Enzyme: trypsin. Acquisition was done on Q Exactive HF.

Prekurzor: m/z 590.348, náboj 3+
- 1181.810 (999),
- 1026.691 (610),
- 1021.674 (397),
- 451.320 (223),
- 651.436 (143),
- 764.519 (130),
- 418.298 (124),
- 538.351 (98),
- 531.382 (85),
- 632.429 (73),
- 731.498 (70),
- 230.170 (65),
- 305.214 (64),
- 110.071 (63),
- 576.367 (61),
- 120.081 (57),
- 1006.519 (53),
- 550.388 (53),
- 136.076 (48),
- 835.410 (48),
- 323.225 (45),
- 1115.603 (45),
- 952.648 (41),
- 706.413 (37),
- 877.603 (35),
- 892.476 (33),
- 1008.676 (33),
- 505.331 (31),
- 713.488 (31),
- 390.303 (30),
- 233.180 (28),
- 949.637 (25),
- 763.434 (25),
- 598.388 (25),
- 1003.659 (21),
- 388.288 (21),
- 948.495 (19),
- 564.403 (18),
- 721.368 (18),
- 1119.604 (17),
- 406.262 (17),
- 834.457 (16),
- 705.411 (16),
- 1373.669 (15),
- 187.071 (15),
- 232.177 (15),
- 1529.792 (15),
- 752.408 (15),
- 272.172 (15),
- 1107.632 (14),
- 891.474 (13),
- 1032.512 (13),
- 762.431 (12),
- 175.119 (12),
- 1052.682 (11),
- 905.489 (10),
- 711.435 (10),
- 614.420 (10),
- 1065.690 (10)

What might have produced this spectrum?
[TMTpro]-TVAEGENLLSK[TMTpro]
Confidence: 99%

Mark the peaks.
| m/z | ion |
|---|---|
| 305.21 | tag ion |
| 406.26 | b1 |
| 451.32 | y1 |
| 505.33 | b2 |
| 538.35 | y2 |
| 576.37 | b3 |
| 651.44 | y3 |
| 705.41 | b4 |
| 762.43 | b5 |
| 764.52 | y4 |
| 891.47 | b6 |

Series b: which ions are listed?
b1, b2, b3, b4, b5 and b6.

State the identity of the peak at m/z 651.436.
Peak at m/z 651.436, assigned y3: the last 3 residues (LSK), charge 1+.

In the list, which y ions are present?
y1, y2, y3 and y4.

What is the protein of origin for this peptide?
Dystonin (Dst, A0A8I5ZQD4), residues 4999 to 5009; the same sequence is also encoded elsewhere (other genes: 1).